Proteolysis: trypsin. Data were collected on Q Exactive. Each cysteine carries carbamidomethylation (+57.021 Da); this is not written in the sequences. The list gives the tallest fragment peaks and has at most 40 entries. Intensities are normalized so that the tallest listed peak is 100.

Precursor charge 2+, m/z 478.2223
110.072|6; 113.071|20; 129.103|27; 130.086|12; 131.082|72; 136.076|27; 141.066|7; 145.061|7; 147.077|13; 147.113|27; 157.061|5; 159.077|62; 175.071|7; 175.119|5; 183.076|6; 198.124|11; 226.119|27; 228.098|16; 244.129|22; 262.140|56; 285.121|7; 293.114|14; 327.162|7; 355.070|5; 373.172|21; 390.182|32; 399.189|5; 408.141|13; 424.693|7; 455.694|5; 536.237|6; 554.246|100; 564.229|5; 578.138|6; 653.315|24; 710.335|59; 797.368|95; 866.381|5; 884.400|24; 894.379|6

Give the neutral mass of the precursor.
954.430 Da, i.e. (m/z − 1.00728) × 2.

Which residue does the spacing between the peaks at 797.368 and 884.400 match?
The difference is 87.032, which corresponds to serine (S), residue mass 87.032.

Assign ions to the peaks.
{"y1-18": 129.103, "y1-17": 130.086, "a2": 131.082, "imm. Y": 136.076, "b2-18": 141.066, "internal SG": 145.061, "internal SS-28": 147.077, "y1": 147.113, "internal SS-18": 157.061, "b2": 159.077, "internal SS": 175.071, "b3-18": 228.098, "y2-18": 244.129, "y2": 262.140, "b4-18": 285.121, "internal YE": 293.114, "y5(2+)": 327.162, "y3-18": 373.172, "y7-18(2+)": 390.182, "y7(2+)": 399.189, "internal YED": 408.141, "y4-18": 536.237, "y4": 554.246, "y5": 653.315, "y6": 710.335, "y7": 797.368, "y8": 884.400}

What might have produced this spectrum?
ASSGVYEDK, almost certain, 99%

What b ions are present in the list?
b2.

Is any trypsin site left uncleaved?
No missed sites.

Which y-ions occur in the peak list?
y1, y2, y4, y5, y6, y7 and y8.